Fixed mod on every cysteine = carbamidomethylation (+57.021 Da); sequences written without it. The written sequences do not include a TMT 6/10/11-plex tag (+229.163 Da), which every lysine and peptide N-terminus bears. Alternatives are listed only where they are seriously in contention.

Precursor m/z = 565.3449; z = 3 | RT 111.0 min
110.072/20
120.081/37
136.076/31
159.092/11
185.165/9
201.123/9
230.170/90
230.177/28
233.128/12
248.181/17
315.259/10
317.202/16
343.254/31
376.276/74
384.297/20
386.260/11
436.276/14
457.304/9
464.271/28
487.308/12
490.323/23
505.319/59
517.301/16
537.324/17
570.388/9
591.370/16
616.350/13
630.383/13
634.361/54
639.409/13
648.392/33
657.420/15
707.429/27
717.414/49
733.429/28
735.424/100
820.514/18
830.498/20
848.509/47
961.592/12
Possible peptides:
1. IFTGSLLVEEK [secure, 99%]
Modified residues: only the fixed ones
Chemical formula: C73[13C]8H134N14[15N]2O22
Theoretical neutral mass: 1693.0068 Da
Error: +3.6 ppm
Intensity explained: 72%
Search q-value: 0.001
Source protein: MAP kinase-activating death domain protein (MADD, Q8WXG6)
Position in protein: 226-236
Species: Homo sapiens
Neutral mass: 1693.013 Da
Explained peaks: 376.276 y1+, 505.319 y2+, 634.361 y3+, 733.429 y4+, 343.254 b1+, 490.323 b2+, 591.370 b3+, 648.392 b4+, 735.424 b5+, 848.509 b6+, 961.592 b7+, 487.308 y2-H2O+, 616.350 y3-H2O+, 630.383 b4-H2O+, 717.414 b5-H2O+, 830.498 b6-H2O+, 315.259 a1+, 707.429 a5+, 820.514 a6+, 201.123 SL internal, 120.081 immonium F, 230.170 tag ion

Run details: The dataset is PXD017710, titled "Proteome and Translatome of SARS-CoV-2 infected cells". Source organism: Homo sapiens. Experimental condition: run type: fraction series; material: cells; fraction: 6. Enzyme: trypsin. MS instrument: Q Exactive HF | fragmentation: HCD.